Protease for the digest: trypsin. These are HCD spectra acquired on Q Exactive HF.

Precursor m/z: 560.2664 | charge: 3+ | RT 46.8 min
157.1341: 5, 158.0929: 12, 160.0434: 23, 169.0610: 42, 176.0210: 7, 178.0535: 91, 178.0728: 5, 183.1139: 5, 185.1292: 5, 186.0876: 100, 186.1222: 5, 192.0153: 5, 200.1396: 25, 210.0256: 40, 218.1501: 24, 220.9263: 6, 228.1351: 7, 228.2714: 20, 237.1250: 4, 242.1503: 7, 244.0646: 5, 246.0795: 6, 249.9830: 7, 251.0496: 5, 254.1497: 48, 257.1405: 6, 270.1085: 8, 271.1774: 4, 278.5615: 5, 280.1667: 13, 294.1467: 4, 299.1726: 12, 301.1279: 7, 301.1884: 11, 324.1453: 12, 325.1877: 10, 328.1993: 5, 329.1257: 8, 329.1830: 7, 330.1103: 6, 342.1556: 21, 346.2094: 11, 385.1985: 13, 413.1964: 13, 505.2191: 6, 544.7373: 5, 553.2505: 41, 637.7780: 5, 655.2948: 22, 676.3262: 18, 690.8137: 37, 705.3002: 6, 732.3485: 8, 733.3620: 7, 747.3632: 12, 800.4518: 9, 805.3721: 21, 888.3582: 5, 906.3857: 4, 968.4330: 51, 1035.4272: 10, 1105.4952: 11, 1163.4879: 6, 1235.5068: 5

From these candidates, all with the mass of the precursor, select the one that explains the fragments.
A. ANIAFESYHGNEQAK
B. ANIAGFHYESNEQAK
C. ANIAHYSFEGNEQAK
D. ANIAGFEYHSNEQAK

The answer is ANIAGFHYESNEQAK, option B. b and y ions that find a matching peak: 8 for A, 12 for B, 7 for C and 10 for D.

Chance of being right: 99%
Assignments:
mz,ion
157.1341,int. IA-CO
158.0929,a2
169.0610,b2-NH3
185.1292,int. IA
186.0876,b2
200.1396,y2-H2O
218.1501,y2
228.1351,int. NI
242.1503,int. IAG
271.1774,a3
299.1726,b3
301.1279,int. HY
328.1993,y3-H2O
329.1830,y3-NH3
342.1556,int. GFH
346.2094,y3
413.1964,int. AGFH
505.2191,int. GFHY
544.7373,y9-NH3^2
553.2505,y9^2
655.2948,y11^2
676.3262,y6
690.8137,y12^2
747.3632,y13^2
805.3721,y7
968.4330,y8
1105.4952,y9